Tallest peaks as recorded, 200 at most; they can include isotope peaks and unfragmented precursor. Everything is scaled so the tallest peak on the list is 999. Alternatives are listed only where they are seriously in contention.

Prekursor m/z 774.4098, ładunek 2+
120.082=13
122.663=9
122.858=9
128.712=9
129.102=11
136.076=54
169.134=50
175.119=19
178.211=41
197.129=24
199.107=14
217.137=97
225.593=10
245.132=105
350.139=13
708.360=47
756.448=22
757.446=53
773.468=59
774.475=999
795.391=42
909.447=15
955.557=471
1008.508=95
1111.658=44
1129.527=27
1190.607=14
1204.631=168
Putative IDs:
* MLVPVVNSPN(+0.98)SVYK [0.80]
* other [0.20]
Precursor neutral mass: 1546.805 Da
Identified fragments: y6 708.360, y7 795.391, y8 909.447, y9 1008.508, y11 1204.631, b2 245.132, y1-H2O 129.102, a2 217.137, int(VP-CO) 169.134, int(VP) 197.129, Y immonium 136.076

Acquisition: Species in the dataset: Spodoptera frugiperda and Trichoplusia ni. Sample conditions: strain: High Five; material: cells; extract: tryptic peptides, high pH reversed-phase prefractionated; method: MaxQuant Andromeda peak list, HCD FTMS. Enzyme used for proteolysis: trypsin. These are deconvoluted peaks, so an ion of higher charge, the precursor included, can appear at its 1+ m/z.